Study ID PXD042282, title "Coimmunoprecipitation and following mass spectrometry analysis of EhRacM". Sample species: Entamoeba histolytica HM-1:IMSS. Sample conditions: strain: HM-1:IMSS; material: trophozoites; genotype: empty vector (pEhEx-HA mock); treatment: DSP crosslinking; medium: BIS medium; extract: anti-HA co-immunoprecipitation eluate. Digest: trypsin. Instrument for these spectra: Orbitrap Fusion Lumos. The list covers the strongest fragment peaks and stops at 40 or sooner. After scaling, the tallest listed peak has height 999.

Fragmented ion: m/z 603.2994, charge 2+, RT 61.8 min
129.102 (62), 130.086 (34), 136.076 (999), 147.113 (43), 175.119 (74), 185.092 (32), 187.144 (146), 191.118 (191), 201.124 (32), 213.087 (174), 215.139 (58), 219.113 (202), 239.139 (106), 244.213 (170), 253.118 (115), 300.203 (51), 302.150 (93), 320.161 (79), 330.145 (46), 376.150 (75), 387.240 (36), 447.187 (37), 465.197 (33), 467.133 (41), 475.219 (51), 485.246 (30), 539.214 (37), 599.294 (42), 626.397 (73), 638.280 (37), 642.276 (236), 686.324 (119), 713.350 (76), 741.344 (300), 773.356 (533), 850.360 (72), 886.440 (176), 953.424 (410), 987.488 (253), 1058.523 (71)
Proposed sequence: FATLSSNYFR
Conf.: 99%
PTMs: none; Precursor mass error: -2.8 ppm; Intensity explained: 57%; Backbone bonds with an ion: 8 of 9; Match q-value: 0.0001; Source protein: Rab family GTPase (EHI_059670, B1N3J0); Taxon: Entamoeba histolytica; Observed mass: 1204.584 Da; Residues whose order the peaks leave open: Y8-F9
Labelled peaks: 136.076 [immonium Y], 175.119 [y1], 187.144 [internal TL-CO], 191.118 [a2], 201.124 [internal LS], 215.139 [internal TL], 219.113 [b2], 302.150 [b3-H2O], 320.161 [b3], 485.246 [y3], 599.294 [y4], 686.324 [y5], 773.356 [y6], 886.440 [y7], 987.488 [y8], 1058.523 [y9]